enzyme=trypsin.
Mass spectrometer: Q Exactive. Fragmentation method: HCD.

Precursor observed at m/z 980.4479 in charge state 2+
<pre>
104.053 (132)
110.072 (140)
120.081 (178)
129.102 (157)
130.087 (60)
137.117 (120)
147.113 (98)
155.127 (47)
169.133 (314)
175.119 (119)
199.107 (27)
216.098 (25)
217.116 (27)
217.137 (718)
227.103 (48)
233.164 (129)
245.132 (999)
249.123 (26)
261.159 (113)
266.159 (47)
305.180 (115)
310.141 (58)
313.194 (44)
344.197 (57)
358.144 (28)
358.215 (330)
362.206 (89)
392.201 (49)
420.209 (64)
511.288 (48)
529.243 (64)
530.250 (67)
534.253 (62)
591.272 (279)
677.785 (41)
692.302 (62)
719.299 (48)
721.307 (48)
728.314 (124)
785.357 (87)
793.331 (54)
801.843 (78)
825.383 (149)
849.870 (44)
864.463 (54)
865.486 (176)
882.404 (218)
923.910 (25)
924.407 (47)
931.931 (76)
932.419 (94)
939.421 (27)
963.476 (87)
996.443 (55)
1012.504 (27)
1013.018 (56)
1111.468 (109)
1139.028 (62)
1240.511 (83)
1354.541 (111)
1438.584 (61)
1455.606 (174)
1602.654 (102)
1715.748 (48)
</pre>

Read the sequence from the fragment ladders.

The precursor, m/z 980.4479 with charge state 2+, has neutral mass 1958.881 Da.

y series from the C-terminal end, starting value H2O + H+ (19.018):
y1 147.113: +128.095 = K
y3 305.180: +158.067 = a gap that could be A + S, or G + T
y4 420.209: +115.029 = D
y5 534.253: +114.044 = N
y6 591.272: +57.019 = G
y7 785.357: +194.085 = H(+57.02)
y8 882.404: +97.047 = P
y9 996.443: +114.039 = N
y10 1111.468: +115.025 = D
y11 1240.511: +129.043 = E
y12 1354.541: +114.030 = N
y13 1455.606: +101.065 = T
y15 1715.748: +260.142 = a gap that could be F + L/I
Subtract the last y ion from the whole peptide (MH+): 244.14 = a gap that could be F + P, or L/I + M

b ions read from the N-terminal end; the starting point is a proton (1.007):
b2 245.132: +244.125 = a gap that could be F + P, or L/I + M
b3 358.215: +113.083 = L/I

b 358.215 plus y 1455.606 differs from the neutral mass plus two protons by 147.07 = F

Putting the steps together: (244.125 Da)LFTNEDNPH[+57.0215]GND(158.067 Da)K. This is not a full sequence. Each L may be isoleucine.

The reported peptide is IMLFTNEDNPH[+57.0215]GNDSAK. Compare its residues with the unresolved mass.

IM accounts for the 244.125 gap (calc. 244.125).
SA accounts for the 158.067 gap (calc. 158.069).
Calculated mass 1958.879 Da; observed 1958.881 Da.

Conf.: strong
Marked peaks:
* 245.132 = b2
* 217.137 = a2
* 358.215 = b3
* 591.272 = y6
* 882.404 = y8
* 120.081 = imm(F)
* 1455.606 = y13
* 129.102 = y1-H2O
* 110.072 = imm(H)
* 104.053 = imm(M)
* 233.164 = internal-LF-CO
* 728.314 = y13(2+)
* 305.180 = y3
* 261.159 = internal-LF
* 1354.541 = y12
* 1111.468 = y10
* 1602.654 = y14
* 147.113 = y1
* 362.206 = internal-LFT
* 785.357 = y7
* 1240.511 = y11
* 801.843 = y14(2+)
* 420.209 = y4
* 534.253 = y5
* 1438.584 = y13-NH3
* 130.087 = y1-NH3
* 344.197 = internal-LFT-H2O
* 996.443 = y9
* 793.331 = y14-NH3(2+)
* 392.201 = internal-MLF
* 719.299 = y13-H2O(2+)
* 1715.748 = y15
* 924.407 = y16(2+)+i
* 849.870 = y15-NH3(2+)
* 677.785 = y12(2+)
* 249.123 = internal-FT
* 923.910 = y16(2+)
* 216.098 = internal-TN